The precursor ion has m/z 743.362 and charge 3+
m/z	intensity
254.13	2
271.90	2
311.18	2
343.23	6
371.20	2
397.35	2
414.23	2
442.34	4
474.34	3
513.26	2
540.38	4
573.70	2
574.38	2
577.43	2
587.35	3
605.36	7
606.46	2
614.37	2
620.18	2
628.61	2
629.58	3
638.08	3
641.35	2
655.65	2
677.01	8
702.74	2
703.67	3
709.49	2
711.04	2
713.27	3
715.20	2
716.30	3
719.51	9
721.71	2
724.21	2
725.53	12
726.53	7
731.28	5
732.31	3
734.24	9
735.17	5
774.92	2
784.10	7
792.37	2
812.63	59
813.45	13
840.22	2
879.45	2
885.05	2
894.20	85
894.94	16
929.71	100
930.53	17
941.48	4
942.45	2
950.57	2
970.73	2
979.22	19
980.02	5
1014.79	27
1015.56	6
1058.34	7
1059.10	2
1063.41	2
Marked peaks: 638.08: y12(2+), 719.51: y13(2+) +Y, 784.10: y14(2+) +E, 812.63: y15(2+) +G, 894.20: y16(2+) +Y, 929.71: y17(2+) +A, 979.22: y18(2+) +V, 1014.79: y19(2+) +A, 677.01: y19(3+), 371.20: b4, 442.34: b5 +A, 605.36: b6 +Y, 254.13: b3-18, 587.35: b6-18, 606.46: b6 M+1
Proposed peptide: LSAVAYGEYQPVASN(deam)DTKEGK, 95%
Chemical formula: C97H150N24O36
Calculated monoisotopic mass: 2227.0645 Da
Share of listed intensity explained: 64%
Bond coverage: 8 of 20
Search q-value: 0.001

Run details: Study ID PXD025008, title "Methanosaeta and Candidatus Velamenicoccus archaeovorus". Sample details: run type: fraction series; organism: Methanosaeta and Candidatus Velamenicoccus archaeovorus (enrichment culture); material: cells; medium: methanogenic medium with limonene as carbon source; fraction: gel slice 10. The enzyme used for digestion was trypsin. Note that the data were acquired on LTQ Orbitrap Velos with CID fragmentation. MS2 resolution: low (0.5 m/z tolerance).